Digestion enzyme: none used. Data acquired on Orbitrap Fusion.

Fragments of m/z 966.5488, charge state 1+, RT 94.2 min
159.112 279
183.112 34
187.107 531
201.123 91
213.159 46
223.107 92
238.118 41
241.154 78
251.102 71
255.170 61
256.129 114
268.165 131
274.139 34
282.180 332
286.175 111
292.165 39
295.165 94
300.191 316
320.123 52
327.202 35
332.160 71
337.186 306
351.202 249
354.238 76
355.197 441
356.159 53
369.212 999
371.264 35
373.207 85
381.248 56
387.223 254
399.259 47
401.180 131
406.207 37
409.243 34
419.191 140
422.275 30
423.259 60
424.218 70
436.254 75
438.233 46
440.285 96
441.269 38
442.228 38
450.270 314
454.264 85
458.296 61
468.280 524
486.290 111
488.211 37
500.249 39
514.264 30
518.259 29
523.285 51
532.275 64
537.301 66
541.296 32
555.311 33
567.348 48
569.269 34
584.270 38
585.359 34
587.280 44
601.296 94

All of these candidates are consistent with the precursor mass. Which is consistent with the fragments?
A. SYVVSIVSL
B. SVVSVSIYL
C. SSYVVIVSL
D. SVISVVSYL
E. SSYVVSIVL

D, i.e. SVISVVSYL. b and y ions matched in the spectrum: 1 for A, 4 for B, 0 for C, 6 for D and 0 for E.

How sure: secure
Peak annotations: 295.17 -> y2, 187.11 -> b2, 300.19 -> b3, 387.22 -> b4, 486.29 -> b5, 585.36 -> b6, 369.21 -> b4-H2O, 468.28 -> b5-H2O, 567.35 -> b6-H2O, 159.11 -> a2, 458.30 -> a5, 183.11 -> IS-H2O internal, 201.12 -> IS internal, 213.16 -> VI internal, 223.11 -> SY-CO internal, 251.10 -> SY internal, 268.17 -> SVV-H2O internal, 286.18 -> SVV internal, 373.21 -> SVVS internal, 399.26 -> VISV internal